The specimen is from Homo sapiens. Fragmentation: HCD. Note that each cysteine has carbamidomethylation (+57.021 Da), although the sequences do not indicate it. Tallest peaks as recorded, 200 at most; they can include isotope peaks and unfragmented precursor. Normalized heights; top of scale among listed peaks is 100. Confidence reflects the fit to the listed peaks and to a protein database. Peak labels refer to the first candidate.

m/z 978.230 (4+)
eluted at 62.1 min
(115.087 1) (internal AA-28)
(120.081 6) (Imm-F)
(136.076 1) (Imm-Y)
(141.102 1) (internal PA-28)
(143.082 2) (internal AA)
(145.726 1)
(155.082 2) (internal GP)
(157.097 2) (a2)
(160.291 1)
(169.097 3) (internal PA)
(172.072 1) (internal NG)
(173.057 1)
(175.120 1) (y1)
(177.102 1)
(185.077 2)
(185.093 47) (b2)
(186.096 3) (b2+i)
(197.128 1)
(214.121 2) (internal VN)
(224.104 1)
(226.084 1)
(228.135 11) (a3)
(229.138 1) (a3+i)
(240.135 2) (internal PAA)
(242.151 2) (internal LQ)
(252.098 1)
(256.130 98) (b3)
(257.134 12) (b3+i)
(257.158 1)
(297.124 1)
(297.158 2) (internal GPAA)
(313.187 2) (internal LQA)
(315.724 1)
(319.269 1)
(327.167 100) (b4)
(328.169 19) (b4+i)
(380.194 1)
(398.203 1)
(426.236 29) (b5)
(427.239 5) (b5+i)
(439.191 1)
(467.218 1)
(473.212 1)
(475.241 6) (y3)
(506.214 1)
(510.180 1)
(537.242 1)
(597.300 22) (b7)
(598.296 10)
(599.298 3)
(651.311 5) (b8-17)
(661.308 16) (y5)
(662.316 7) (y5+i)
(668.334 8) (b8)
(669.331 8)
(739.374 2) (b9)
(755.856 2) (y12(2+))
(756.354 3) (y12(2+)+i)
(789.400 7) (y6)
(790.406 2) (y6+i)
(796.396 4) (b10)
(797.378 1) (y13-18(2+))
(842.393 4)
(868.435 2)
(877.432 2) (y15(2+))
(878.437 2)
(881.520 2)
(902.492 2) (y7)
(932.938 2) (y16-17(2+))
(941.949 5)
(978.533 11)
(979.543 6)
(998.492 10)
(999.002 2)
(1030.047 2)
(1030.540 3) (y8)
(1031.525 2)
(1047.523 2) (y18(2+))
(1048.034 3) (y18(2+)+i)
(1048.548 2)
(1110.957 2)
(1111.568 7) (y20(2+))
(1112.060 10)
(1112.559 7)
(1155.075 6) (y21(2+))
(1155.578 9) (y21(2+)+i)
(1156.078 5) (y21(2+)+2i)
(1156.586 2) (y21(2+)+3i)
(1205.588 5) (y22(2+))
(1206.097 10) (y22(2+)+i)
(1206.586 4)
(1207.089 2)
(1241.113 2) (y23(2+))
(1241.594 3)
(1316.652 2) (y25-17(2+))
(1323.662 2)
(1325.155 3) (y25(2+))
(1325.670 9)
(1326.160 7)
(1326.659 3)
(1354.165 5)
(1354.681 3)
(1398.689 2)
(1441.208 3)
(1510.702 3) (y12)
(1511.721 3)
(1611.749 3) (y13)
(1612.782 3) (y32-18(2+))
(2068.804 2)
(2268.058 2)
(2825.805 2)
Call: [Acetyl]-AAAAVNGAAGFSSSGPAATSGAVLQAATGMYEQLKGEWNR (0.99)
Modified residues: acetylation on the N-terminus; Molecular formula: C168H261N49O57S; Calculated mass: 3908.8752 Da; Explained intensity: 76%; Bonds covered: 23 of 39; Protein: 26S proteasome non-ATPase regulatory subunit 8 (PSMD8, P48556); Species: Homo sapiens; Order taken from the database: A1-A2, N6-G7, F11-G15, P16-A17, G21-A22, V23-Q25, G29-E32, G36-E37, W38-N39